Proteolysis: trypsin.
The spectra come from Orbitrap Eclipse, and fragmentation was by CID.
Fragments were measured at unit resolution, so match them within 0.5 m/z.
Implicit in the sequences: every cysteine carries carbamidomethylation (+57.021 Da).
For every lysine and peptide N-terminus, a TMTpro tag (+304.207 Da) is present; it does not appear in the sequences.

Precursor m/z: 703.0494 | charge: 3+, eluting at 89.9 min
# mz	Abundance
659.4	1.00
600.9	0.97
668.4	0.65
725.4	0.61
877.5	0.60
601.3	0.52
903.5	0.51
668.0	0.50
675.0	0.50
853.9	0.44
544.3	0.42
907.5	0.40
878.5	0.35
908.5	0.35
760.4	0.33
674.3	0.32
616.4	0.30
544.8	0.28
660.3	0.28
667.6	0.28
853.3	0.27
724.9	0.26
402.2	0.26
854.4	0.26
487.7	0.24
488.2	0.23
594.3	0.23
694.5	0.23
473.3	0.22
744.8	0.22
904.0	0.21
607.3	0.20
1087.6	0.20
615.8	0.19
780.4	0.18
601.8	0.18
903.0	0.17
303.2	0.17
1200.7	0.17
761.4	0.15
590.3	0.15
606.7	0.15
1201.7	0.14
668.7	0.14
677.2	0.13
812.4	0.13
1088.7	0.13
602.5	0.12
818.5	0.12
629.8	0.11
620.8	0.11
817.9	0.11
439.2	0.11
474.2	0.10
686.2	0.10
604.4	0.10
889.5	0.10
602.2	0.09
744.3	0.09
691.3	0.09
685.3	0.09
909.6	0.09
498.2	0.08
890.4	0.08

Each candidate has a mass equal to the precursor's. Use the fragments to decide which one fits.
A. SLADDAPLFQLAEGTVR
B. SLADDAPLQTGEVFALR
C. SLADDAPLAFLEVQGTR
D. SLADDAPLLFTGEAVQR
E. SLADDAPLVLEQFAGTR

Choice D, SLADDAPLLFTGEAVQR.

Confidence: firm
Marked peaks: 303.2 y2, 402.2 y3, 473.3 y4, 544.3 b8++, 600.9 b9++, 615.8 y11++, 659.4 y6, 660.3 y6 isotope, 674.3 b10++, 691.3 b4, 724.9 b11++, 760.4 y7, 761.4 y7 isotope, 817.9 b13++, 853.9 b14++, 877.5 b6, 878.5 b6 isotope, 889.5 y8-H2O, 903.5 b15++, 907.5 y8, 1087.6 b8, 1088.7 b8 isotope, 1200.7 b9, 1201.7 b9 isotope